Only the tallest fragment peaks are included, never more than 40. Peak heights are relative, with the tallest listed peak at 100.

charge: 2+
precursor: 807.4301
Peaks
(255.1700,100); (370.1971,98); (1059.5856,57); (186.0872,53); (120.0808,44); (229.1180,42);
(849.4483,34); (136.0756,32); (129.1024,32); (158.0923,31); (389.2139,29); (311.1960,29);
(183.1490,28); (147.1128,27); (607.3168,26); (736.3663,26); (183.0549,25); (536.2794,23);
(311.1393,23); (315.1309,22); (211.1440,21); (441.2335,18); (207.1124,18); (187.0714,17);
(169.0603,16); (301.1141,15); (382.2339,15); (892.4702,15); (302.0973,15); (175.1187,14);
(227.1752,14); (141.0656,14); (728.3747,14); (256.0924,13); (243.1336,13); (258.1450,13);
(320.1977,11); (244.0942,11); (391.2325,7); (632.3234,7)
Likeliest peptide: [+27.9949]-ILDANPILEAFGNAK
Estimated confidence: 0.85
Other contenders: none
PTMs: formylation on the N-terminus; Formula: C73H116N18O23; Mass error: -0.3 ppm; Bond coverage: 10 of 14; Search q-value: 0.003; Precursor neutral mass: 1612.846 Da; Order not fixed by the main ion series: I1-L2, P6-I7, G12-A14
Assigned peaks: 147.11: y1 | 389.21: y4 | 536.28: y5 | 607.32: y6 | 736.37: y7 | 849.45: y8 | 1059.59: y10 | 255.17: b2 | 370.20: b3 | 441.23: b4 | 129.10: y1-H2O | 728.37: y14-NH3^2+ | 227.18: a2 | 158.09: int. AN-CO | 183.15: int. PI-CO | 186.09: int. AN | 187.07: int. DA | 211.14: int. PI | 229.12: int. LD | 243.13: int. LE | 301.11: int. DAN | 120.08: immonium F

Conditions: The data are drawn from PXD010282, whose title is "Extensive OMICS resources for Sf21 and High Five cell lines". Species in the dataset: Spodoptera frugiperda and Trichoplusia ni. The sample: strain: Sf21; material: cells; extract: tryptic peptides, high pH reversed-phase prefractionated; method: MaxQuant Andromeda peak list, HCD FTMS. Digestion: trypsin. Processing: isotope clusters collapsed and converted to charge 1; other peaks left as measured.